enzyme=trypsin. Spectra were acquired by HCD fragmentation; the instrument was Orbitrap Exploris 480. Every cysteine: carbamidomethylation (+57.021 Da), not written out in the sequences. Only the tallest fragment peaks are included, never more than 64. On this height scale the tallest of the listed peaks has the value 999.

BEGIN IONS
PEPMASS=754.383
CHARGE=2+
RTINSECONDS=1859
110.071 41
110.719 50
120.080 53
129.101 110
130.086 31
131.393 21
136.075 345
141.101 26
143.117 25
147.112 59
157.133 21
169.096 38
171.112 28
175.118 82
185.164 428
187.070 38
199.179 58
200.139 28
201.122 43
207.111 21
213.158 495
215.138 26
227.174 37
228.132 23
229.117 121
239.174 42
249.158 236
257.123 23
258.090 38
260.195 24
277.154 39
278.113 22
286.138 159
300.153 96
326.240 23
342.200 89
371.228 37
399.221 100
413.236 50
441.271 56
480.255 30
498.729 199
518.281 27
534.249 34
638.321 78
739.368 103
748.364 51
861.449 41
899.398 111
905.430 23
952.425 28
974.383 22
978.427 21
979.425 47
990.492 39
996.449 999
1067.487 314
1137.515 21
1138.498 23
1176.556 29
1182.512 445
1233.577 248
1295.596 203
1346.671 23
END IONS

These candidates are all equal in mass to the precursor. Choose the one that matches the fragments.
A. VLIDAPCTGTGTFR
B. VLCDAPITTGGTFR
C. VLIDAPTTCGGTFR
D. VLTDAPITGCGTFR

VLIDAPCTGTGTFR, candidate A. Matched ions (b and y): 14 for A, 6 for B, 12 for C and 4 for D.

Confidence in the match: 0.99
Peak labels:
ion	m/z
y1	175.118
y4	480.255
y6	638.321
y7	739.368
y8	899.398
y9	996.449
y9^2	498.729
y10	1067.487
y10^2	534.249
y11	1182.512
y12	1295.596
b2	213.158
b3	326.240
b4	441.271
y9-NH3	979.425
a2	185.164
int(AP-CO)	141.101
int(AP)	169.096
int(DA)	187.070
int(LI-CO)	199.179
int(ID-CO)	201.122
int(LI)	227.174
int(ID)	229.117
int(PC)	258.090
int(IDA)	300.153
int(LID)	342.200
int(LIDA)	413.236
Imm-F	120.080
Probable co-eluting peptide: YLGGEELTEEEIK [z=2] - y1 147.112, y2 260.195, b2 277.154, y4 518.281, y6 748.364, y7 861.449, y8 990.492, y10 1176.556, y11 1233.577